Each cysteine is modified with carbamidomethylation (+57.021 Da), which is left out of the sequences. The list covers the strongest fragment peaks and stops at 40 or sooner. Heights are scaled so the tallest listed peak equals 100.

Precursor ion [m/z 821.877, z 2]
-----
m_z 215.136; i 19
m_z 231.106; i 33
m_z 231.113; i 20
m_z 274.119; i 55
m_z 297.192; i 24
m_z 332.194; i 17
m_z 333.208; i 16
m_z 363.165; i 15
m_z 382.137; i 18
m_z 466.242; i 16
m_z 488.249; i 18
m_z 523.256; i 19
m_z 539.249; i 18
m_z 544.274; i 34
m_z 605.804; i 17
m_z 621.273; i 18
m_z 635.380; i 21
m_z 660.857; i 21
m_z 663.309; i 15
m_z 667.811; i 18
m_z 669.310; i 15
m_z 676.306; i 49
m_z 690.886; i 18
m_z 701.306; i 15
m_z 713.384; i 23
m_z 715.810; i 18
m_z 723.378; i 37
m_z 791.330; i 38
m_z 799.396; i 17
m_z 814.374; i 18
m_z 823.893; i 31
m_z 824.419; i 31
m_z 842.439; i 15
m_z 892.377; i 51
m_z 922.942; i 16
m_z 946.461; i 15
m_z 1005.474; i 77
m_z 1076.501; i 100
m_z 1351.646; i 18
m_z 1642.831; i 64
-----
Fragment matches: 676.306 [y5], 791.330 [y6 +D], 892.377 [y7 +T], 1005.474 [y8 +L], 1076.501 [y9 +A], 1351.646 [y11 +QF], 667.811 [y11-NH3²⁺], 274.119 [b3-H2O], 621.273 [b6-NH3], 363.165 [SFQ internal]
Peptide candidates:
  GSFQFALTDEEWGR | fairly high
Intensity explained: 40%
Backbone bonds with an ion: 6 of 13
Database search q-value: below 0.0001
Protein's organism: Flavobacterium johnsoniae
Stretches of unproven order: G1-F3, Q4-F5, E10-R14

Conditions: Species of origin: Flavobacterium johnsoniae. Recorded for this sample: medium: CYE medium. Enzymatic digestion was performed using trypsin. Acquisition instrument: timsTOF Pro.